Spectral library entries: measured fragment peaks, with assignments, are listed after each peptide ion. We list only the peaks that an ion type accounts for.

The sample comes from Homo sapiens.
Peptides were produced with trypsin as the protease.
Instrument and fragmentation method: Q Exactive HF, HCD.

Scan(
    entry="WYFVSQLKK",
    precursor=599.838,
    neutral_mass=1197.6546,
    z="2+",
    msms=[
    (84.045, 97, "Imm-Q-NH3"),
    (84.081, 325, "Imm-K-NH3"),
    (86.097, 999, "Imm-L/I"),
    (120.081, 457, "Imm-F"),
    (129.102, 939, "y1-H2O"),
    (130.086, 141, "y1-NH3"),
    (136.076, 182, "Imm-Y"),
    (147.113, 266, "y1"),
    (159.092, 540, "Imm-W"),
    (159.113, 598, "int VS-CO"),
    (187.108, 172, "int VS"),
    (275.208, 98, "y2"),
    (322.155, 802, "a2"),
    (350.151, 241, "b2"),
    (591.324, 137, "prec-NH3 2+"),
    (603.384, 251, "y5"),
    (702.453, 254, "y6"),
    (849.520, 852, "y7"),
    (1012.584, 303, "y8")
]
)
ID confidence: near certain

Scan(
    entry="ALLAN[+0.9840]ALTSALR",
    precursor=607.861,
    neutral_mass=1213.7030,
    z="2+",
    msms=[
    (86.097, 999, "Imm-L/I"),
    (157.134, 370, "a2"),
    (175.119, 108, "y1"),
    (185.129, 539, "b2"),
    (199.181, 62, "int LL-CO"),
    (227.175, 51, "int LL"),
    (298.212, 241, "b3"),
    (446.274, 56, "y4"),
    (547.320, 148, "y5"),
    (660.407, 225, "y6"),
    (731.442, 207, "y7"),
    (846.469, 628, "y8"),
    (917.506, 555, "y9"),
    (1030.591, 153, "y10")
]
)
ID confidence: near certain